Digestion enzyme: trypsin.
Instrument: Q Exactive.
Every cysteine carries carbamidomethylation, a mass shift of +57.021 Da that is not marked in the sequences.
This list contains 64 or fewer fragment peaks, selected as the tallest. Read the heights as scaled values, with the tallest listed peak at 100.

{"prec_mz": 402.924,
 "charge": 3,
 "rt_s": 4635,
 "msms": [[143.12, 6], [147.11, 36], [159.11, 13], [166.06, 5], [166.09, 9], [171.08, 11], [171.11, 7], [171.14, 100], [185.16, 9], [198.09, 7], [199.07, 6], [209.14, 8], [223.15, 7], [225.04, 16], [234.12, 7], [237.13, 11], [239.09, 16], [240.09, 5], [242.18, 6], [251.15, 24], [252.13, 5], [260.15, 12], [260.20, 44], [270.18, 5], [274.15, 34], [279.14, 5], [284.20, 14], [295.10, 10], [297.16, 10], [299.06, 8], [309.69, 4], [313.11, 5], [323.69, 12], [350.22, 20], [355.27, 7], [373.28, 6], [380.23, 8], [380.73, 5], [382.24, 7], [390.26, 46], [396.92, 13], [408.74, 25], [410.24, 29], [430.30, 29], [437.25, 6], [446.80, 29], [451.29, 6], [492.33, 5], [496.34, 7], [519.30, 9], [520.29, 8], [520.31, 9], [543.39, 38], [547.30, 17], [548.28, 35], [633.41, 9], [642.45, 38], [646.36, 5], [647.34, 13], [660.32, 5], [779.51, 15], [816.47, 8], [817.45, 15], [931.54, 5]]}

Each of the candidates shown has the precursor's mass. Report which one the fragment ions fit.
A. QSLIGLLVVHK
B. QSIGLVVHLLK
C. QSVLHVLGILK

The answer is QSVLHVLGILK, option C.

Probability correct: 99%
Assignments:
* 143.12 = internal LG-CO
* 147.11 = y1
* 171.11 = internal LG
* 198.09 = b2-H2O
* 199.07 = b2-NH3
* 209.14 = internal HV-CO
* 223.15 = internal LH-CO
* 237.13 = internal HV
* 242.18 = y2-H2O
* 251.15 = internal LH
* 260.20 = y2
* 270.18 = internal VLG
* 274.15 = b5-H2O++
* 284.20 = internal LGI
* 297.16 = b3-H2O
* 323.69 = b6-H2O++
* 350.22 = internal VLH
* 355.27 = y3-H2O
* 373.28 = y3
* 380.23 = b7-H2O++
* 390.26 = y7++
* 396.92 = prec-H2O+++
* 408.74 = b8-H2O++
* 410.24 = b4-H2O
* 430.30 = y4
* 437.25 = internal SVLH
* 446.80 = y8++
* 496.34 = y9++
* 543.39 = y5
* 547.30 = b5-H2O
* 548.28 = b5-NH3
* 642.45 = y6
* 646.36 = b6-H2O
* 647.34 = b6-NH3
* 779.51 = y7
* 816.47 = b8-H2O
* 817.45 = b8-NH3